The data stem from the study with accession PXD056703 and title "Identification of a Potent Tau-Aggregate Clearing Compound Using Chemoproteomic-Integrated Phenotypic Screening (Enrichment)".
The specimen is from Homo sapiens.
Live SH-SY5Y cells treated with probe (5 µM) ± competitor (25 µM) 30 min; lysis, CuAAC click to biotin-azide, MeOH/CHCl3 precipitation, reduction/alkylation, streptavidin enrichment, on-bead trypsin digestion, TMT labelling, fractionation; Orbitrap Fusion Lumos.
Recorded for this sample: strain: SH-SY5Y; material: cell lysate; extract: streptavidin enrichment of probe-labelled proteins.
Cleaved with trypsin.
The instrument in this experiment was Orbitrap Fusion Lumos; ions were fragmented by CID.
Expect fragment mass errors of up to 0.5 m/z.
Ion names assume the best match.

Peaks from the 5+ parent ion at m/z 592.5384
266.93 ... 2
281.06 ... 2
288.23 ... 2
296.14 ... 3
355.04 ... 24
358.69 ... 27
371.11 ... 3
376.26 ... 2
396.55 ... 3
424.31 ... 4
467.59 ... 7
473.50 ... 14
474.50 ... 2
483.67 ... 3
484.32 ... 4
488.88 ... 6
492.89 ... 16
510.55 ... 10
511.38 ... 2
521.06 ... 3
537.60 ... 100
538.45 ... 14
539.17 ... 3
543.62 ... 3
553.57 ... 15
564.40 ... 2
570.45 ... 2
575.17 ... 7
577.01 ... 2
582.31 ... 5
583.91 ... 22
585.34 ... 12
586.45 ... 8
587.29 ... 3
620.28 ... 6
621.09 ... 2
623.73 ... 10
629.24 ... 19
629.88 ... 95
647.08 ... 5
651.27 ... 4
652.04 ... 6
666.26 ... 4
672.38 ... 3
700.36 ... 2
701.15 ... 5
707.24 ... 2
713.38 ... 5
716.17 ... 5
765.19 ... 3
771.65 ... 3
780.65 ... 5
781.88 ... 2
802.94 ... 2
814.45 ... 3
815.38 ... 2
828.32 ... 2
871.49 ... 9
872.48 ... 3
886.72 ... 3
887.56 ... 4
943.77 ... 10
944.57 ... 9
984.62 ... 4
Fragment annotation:
y1 +K(+229.16) 376.26
y5²⁺ 537.60
y9²⁺ 780.65
b4²⁺ 473.50
b8²⁺ 700.36
b9³⁺ +E 510.55
b10³⁺ +E 553.57
b12²⁺ +DL 943.77
Top hit: K(+229.16)ETK(+229.16)PEPMEEDLPENK(+229.16)K(+229.16)
Reliability: 70%
Competing matches: (+229.16)-KETK(+229.16)PEPMEEDLPENK(+229.16)K(+229.16) (25%)
Protein's organism: Homo sapiens
Measured neutral mass: 2957.656 Da